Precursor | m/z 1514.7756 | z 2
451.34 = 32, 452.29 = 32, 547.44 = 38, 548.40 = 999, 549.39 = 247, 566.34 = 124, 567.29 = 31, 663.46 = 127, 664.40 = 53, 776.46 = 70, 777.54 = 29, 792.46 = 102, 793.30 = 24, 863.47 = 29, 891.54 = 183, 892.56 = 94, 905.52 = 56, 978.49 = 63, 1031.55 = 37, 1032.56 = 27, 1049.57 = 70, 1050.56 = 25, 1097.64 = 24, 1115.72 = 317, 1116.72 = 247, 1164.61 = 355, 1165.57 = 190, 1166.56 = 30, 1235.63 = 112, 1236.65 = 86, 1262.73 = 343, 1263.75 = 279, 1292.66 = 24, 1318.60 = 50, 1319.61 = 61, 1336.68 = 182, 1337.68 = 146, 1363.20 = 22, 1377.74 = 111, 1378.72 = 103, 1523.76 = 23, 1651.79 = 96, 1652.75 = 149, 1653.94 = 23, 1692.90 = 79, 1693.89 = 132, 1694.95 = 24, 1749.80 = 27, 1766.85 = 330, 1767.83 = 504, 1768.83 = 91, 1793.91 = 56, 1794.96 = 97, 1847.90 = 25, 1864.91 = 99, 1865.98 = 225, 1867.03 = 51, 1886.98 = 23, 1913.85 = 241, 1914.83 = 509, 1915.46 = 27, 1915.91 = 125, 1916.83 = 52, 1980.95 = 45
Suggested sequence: [TMTpro]-FNPEVSADATWEDFPLEIDPK[TMTpro]
Match probability: 0.99
Modifications: a TMTpro tag on the N-terminus and a TMTpro tag on K21
Calculated monoisotopic mass: 3027.5363 Da
Precursor error: +0.1 ppm
Matched intensity: 69%
Taxon: Streptomyces formicae
Precursor neutral mass: 3027.537 Da
Peak assignments: 451.34 y1, 452.29 b1, 548.40 y2, 566.34 b2, 567.29 b2 M+1, 663.46 y3 or b3, 776.46 y4, 777.54 y4 M+1, 792.46 b4, 793.30 b4 M+1, 863.47 a5, 891.54 b5, 892.56 b5 M+1, 905.52 y5, 978.49 b6, 1031.55 b7-H2O, 1049.57 b7, 1050.56 b7 M+1, 1097.64 y7-H2O, 1115.72 y7, 1116.72 y7 M+1, 1164.61 b8, 1165.57 b8 M+1, 1235.63 b9, 1236.65 b9 M+1, 1262.73 y8, 1263.75 y8 M+1, 1318.60 b10-H2O, 1319.61 b10-NH3, 1336.68 b10, 1337.68 b10 M+1, 1377.74 y9, 1378.72 y9 M+1, 1651.79 b12, 1692.90 y11, 1749.80 b13-NH3, 1766.85 b13, 1793.91 y12, 1847.90 y13-NH3, 1864.91 y13, 1913.85 b14

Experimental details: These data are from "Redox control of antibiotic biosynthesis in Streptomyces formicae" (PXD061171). Material from Streptomyces formicae was analysed. Sample conditions: material: whole-cell biomass; medium: SFM agar; time: 5 days growth. Cleavage enzyme: trypsin. Fragmentation was carried out by CID, with Orbitrap Eclipse as the instrument. Fragments were measured at unit resolution, so match them within 0.5 m/z.